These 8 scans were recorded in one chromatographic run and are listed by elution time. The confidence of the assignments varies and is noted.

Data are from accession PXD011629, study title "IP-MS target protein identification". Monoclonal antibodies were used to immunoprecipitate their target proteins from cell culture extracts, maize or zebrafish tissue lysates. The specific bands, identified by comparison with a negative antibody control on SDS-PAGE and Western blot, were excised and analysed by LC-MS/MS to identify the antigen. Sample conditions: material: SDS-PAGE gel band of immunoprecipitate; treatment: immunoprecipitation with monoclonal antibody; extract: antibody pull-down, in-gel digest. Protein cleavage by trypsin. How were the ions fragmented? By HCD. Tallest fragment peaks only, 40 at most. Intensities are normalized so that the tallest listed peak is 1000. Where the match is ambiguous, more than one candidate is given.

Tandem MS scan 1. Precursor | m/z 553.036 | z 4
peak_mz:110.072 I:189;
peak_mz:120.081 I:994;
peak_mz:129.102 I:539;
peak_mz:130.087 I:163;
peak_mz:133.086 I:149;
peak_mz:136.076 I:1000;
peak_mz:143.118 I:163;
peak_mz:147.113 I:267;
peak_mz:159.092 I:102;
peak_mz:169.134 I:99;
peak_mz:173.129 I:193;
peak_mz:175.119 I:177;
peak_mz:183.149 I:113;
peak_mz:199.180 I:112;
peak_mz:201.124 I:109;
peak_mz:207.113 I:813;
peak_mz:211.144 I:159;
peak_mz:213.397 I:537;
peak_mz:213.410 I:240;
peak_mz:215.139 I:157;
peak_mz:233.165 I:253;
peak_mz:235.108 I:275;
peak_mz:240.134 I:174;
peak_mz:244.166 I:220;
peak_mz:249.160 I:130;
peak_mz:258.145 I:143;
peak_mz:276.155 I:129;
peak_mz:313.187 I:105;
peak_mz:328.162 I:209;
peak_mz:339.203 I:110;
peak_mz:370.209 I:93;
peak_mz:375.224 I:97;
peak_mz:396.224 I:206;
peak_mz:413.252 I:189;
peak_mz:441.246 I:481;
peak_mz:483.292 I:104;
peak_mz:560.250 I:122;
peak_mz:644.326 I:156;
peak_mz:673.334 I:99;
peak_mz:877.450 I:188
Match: AYIFSIDEKELNILHEM[+15.9949]K (weak)
Peak labels:
m/z 147.113: y1
m/z 560.250: y4
m/z 673.334: y5
m/z 235.108: b2
m/z 129.102: y1-H2O
m/z 130.087: y1-NH3
m/z 328.162: y5-H2O 2+
m/z 207.113: a2
m/z 173.129: int SI-CO
m/z 201.124: int SI
m/z 240.134: int EK-H2O
m/z 258.145: int EK
m/z 110.072: immonium H
m/z 120.081: immonium F
m/z 136.076: immonium Y

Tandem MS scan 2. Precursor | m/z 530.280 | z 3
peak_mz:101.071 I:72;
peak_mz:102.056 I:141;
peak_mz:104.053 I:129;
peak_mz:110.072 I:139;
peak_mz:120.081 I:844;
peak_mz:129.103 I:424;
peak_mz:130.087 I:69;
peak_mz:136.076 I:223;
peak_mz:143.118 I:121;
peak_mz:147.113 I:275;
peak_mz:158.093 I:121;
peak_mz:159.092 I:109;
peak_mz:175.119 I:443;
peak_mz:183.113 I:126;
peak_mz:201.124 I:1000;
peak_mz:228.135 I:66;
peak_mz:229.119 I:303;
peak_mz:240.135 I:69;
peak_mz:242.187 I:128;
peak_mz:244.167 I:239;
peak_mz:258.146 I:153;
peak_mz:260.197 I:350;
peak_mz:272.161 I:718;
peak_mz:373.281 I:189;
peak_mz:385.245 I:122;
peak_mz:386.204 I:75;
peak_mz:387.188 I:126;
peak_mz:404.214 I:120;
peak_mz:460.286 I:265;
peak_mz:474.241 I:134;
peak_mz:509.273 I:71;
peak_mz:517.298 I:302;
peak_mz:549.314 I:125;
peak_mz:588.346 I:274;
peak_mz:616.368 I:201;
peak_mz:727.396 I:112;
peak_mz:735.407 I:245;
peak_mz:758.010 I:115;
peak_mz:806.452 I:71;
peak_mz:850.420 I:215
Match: DIISGVEMQVLQEK (strong)
Modifications: none
Formula: C68H117N17O24S
Organism: Homo sapiens
Order not fixed by the main ion series: D1-I2, I3-Q9, Q12-E13
Peak labels:
m/z 147.113: y1
m/z 404.214: y3
m/z 517.298: y4
m/z 616.368: y5
m/z 229.119: b2
m/z 129.103: y1-H2O
m/z 130.087: y1-NH3
m/z 258.146: y2-H2O
m/z 386.204: y3-H2O
m/z 387.188: y3-NH3
m/z 727.396: y6-NH3
m/z 201.124: a2
m/z 101.071: immonium Q
m/z 102.056: immonium E
m/z 104.053: immonium M

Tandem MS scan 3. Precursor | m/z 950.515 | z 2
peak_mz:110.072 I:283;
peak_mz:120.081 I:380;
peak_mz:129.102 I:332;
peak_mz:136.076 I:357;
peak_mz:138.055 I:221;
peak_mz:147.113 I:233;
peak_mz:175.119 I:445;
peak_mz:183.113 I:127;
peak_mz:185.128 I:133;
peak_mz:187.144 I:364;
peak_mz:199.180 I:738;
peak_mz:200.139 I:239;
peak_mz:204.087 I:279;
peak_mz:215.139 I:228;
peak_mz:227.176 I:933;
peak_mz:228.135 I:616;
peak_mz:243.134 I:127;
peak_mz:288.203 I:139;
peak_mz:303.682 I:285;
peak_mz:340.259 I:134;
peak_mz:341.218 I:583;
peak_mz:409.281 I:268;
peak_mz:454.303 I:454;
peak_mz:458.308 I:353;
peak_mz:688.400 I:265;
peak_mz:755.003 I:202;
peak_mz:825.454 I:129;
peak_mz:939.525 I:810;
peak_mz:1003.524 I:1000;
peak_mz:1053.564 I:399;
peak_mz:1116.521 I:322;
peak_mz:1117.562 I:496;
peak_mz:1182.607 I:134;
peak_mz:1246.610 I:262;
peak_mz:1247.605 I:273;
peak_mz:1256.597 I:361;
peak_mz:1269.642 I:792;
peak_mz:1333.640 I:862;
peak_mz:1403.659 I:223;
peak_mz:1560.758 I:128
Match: LLLNLSENPAM[+15.9949]TEGLLR (very strong)
Modifications: oxidation on M11
Formula: C82H142N22O27S
Organism: Homo sapiens
Order not fixed by the main ion series: P9-M11, T12-E13, G14-L15
Peak labels:
m/z 175.119: y1
m/z 288.203: y2
m/z 458.308: y4
m/z 688.400: y6
m/z 1003.524: y9
m/z 1117.562: y10
m/z 1246.610: y11
m/z 1333.640: y12
m/z 1560.758: y14
m/z 227.176: b2
m/z 340.259: b3
m/z 454.303: b4
m/z 939.525: y9-CH4SO
m/z 1053.564: y10-CH4SO
m/z 1182.607: y11-CH4SO
m/z 1269.642: y12-CH4SO
m/z 199.180: a2
m/z 200.139: int LN-CO
m/z 228.135: int LN
m/z 341.218: int LLN
m/z 1247.605: y11 iso1

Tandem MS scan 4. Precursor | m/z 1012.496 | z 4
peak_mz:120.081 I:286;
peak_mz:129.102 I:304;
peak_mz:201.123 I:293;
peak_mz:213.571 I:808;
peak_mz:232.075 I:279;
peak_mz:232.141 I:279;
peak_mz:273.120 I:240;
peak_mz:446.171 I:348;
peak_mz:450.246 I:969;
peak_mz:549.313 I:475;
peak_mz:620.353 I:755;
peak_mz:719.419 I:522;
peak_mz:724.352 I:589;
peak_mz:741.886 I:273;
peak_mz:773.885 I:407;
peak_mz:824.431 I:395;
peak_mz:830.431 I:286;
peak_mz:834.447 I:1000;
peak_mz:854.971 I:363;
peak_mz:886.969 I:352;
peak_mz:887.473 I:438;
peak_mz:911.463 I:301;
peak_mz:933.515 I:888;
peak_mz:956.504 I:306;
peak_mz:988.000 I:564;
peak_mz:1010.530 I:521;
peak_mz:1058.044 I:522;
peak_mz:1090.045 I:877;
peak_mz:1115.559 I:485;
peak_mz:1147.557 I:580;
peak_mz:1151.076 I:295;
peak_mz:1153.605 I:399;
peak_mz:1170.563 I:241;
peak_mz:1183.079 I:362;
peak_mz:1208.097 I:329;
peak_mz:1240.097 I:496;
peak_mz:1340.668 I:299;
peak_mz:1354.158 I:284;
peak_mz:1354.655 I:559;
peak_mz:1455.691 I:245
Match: KLGSYFGASVC[+57.0215]AVDLNADGFSDLLVGAPM[+15.9949]QSTIREEGR (strong)
Modifications: carbamidomethylation on C11 and oxidation on M29
Formula: C174H276N48O59S2
Organism: Homo sapiens
Order not fixed by the main ion series: K1-A8, A12-V13, G19-F20, S21-D22, G26-E36, G37-R38
Peak labels:
m/z 232.141: y2
m/z 724.352: y13 2+
m/z 773.885: y14 2+
m/z 830.431: y15 2+
m/z 886.969: y16 2+
m/z 988.000: y18 2+
m/z 1090.045: y20 2+
m/z 1147.557: y21 2+
m/z 1183.079: y22 2+
m/z 1240.097: y23 2+
m/z 1354.158: y25 2+
m/z 824.431: b8
m/z 911.463: b9
m/z 1010.530: b10
m/z 1170.563: b11
m/z 1340.668: b13
m/z 1455.691: b14
m/z 741.886: y14-CH4SO 2+
m/z 854.971: y16-CH4SO 2+
m/z 1058.044: y20-CH4SO 2+
m/z 1115.559: y21-CH4SO 2+
m/z 1151.076: y22-CH4SO 2+
m/z 1208.097: y23-CH4SO 2+
m/z 232.075: int C[+57.0215]A
m/z 446.171: int C[+57.0215]AVD
m/z 120.081: immonium F
m/z 887.473: y16 2+ iso1
m/z 1354.655: y25 2+ iso1
Probable second peptide in the scan: SLSM[+15.9949]FGQSISGQIDADNNGYVDVAVGAFR (3+), giving b2 201.123, y4 450.246, y5 549.313, y6 620.353, y7 719.419, y8 834.447, y9 933.515, y11 1153.605

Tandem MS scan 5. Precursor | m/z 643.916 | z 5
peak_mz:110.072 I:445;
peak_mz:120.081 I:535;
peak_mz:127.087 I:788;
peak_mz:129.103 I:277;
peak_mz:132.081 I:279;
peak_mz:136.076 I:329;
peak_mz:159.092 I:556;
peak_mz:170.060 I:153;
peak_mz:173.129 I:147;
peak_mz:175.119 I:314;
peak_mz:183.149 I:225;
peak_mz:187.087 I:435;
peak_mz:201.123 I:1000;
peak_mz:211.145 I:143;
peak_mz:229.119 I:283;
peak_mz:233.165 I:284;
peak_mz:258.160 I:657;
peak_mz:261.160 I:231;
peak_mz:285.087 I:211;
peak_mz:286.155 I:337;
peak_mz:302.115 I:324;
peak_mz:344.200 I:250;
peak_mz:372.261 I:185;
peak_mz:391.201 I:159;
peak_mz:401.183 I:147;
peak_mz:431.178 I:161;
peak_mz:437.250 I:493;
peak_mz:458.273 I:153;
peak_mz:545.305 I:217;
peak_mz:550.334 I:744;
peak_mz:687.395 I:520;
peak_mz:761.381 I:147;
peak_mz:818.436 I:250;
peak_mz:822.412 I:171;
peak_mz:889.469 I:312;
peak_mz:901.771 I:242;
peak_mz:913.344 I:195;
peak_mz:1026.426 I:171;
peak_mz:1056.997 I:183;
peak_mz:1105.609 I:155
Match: VWDLSDIDKDGHLDRDEFAVAMHLVYR (strong)
Modifications: none
Formula: C143H215N39O44S
Order not fixed by the main ion series: V1-W2, L4-V20, V25-Y26
Peak labels:
m/z 175.119: y1
m/z 437.250: y3
m/z 550.334: y4
m/z 687.395: y5
m/z 344.200: y5 2+
m/z 818.436: y6
m/z 889.469: y7
m/z 286.155: b2
m/z 401.183: b3
m/z 258.160: a2
m/z 173.129: int LS-CO
m/z 201.123: int LS
m/z 229.119: int DL
m/z 302.115: int WD
m/z 431.178: int DLSD
m/z 110.072: immonium H
m/z 120.081: immonium F
m/z 136.076: immonium Y
m/z 159.092: immonium W

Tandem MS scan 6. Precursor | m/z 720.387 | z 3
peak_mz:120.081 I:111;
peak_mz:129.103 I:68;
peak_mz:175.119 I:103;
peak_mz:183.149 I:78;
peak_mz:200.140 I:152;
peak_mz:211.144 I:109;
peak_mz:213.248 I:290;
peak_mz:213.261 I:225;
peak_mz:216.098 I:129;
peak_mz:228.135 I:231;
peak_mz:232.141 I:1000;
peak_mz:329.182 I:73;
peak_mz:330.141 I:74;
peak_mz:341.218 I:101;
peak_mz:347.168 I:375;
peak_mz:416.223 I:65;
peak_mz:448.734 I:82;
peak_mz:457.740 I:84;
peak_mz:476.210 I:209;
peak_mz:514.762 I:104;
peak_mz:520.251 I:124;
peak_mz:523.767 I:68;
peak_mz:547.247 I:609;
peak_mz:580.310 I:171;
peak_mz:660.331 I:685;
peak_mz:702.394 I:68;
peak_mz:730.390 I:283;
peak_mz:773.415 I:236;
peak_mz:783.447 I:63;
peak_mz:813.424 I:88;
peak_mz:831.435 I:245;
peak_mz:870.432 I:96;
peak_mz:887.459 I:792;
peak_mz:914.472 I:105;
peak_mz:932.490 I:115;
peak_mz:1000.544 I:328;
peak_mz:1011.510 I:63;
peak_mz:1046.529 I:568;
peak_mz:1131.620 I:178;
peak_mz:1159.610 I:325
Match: ERFSPLTTNLINLLAENGR isolated at M+1 (strong)
Modifications: none
Formula: C94H156N28O30
Order not fixed by the main ion series: E1-S4, P5-L6, I11-N17
Peak labels:
m/z 175.119: y1
m/z 232.141: y2
m/z 520.251: b4
m/z 730.390: b6
m/z 831.435: b7
m/z 416.223: b7 2+
m/z 932.490: b8
m/z 1046.529: b9
m/z 523.767: b9 2+
m/z 1159.610: b10
m/z 580.310: b10 2+
m/z 813.424: b7-H2O
m/z 914.472: b8-H2O
m/z 457.740: b8-H2O 2+
m/z 514.762: b9-H2O 2+
m/z 702.394: a6
m/z 1131.620: a10
m/z 183.149: int PL-CO
m/z 200.140: int NL-CO
m/z 211.144: int PL
m/z 216.098: int TN
m/z 228.135: int NL
m/z 329.182: int TNL
m/z 341.218: int NLI
m/z 120.081: immonium F

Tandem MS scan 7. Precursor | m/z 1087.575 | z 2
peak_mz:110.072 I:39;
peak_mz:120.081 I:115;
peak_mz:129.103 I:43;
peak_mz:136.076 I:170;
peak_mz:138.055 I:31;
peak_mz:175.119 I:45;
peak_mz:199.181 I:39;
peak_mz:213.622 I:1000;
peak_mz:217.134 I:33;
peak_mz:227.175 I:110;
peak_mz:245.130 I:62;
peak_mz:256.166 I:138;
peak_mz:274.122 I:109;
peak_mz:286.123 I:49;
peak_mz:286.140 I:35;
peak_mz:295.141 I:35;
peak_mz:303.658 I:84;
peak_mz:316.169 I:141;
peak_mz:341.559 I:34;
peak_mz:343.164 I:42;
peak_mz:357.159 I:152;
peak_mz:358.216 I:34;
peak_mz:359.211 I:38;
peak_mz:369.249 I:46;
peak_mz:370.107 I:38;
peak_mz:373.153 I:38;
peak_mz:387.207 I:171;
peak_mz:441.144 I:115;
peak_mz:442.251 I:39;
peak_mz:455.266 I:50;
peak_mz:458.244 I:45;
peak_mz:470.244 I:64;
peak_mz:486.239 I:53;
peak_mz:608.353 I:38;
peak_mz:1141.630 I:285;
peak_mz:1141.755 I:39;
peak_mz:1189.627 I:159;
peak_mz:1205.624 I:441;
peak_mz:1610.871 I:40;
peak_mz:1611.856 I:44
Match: ILMAAPGMAIPPFIM[+15.9949]NTLEK (weak); alternatively ILMAAPGM[+15.9949]AIPPFIMNTLEK (very weak)
Too few site-determining ions to place the modification firmly.
Peak labels, taking the likeliest candidate:
m/z 1205.624: y10
m/z 227.175: b2
m/z 358.216: b3
m/z 129.103: y1-H2O
m/z 1141.630: y10-CH4SO
m/z 1610.871: y15-CH4SO
m/z 199.181: a2
m/z 120.081: immonium F

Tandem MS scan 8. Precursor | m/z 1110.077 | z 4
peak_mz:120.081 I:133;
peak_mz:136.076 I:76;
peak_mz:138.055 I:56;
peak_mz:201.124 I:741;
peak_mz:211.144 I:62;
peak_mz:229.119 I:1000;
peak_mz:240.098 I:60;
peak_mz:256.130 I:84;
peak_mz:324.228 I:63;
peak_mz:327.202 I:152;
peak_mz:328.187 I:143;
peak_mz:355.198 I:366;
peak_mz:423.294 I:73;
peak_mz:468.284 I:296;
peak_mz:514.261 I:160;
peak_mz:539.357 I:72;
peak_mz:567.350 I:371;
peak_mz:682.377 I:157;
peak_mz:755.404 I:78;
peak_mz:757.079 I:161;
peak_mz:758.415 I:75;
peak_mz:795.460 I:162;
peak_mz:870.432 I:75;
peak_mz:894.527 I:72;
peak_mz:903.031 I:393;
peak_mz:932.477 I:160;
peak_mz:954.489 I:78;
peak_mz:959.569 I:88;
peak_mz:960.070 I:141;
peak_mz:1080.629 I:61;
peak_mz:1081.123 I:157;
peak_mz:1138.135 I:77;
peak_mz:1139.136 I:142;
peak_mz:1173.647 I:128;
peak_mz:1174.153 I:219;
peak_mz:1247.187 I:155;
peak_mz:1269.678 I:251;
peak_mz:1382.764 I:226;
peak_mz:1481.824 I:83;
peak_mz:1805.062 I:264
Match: DLVPTGVLVTNGDYDQEQFADNQIPLLVIGTKLDQIHETK (strong)
Modifications: none
Formula: C197H314N50O66
Organism: Homo sapiens
Order not fixed by the main ion series: D1-L2, P4-V7, T10-Q18, N22-Q23, P25-L27, G30-L33, Q35-I36, H37-K40
Peak labels:
m/z 514.261: y4
m/z 755.404: y6
m/z 870.432: y7
m/z 1269.678: y11
m/z 1382.764: y12
m/z 1481.824: y13
m/z 1805.062: y16
m/z 903.031: y16 2+
m/z 959.569: y17 2+
m/z 1080.629: y19 2+
m/z 1138.135: y20 2+
m/z 1173.647: y21 2+
m/z 1247.187: y22 2+
m/z 229.119: b2
m/z 328.187: b3
m/z 682.377: b7
m/z 795.460: b8
m/z 894.527: b9
m/z 201.124: a2
m/z 211.144: int IP
m/z 256.130: int PTG
m/z 324.228: int IPL
m/z 355.198: int VPTG
m/z 423.294: int PLLV
m/z 468.284: int PTGVL
m/z 567.350: int PTGVLV
m/z 120.081: immonium F
m/z 136.076: immonium Y
m/z 960.070: y17 2+ iso1
m/z 1174.153: y21 2+ iso1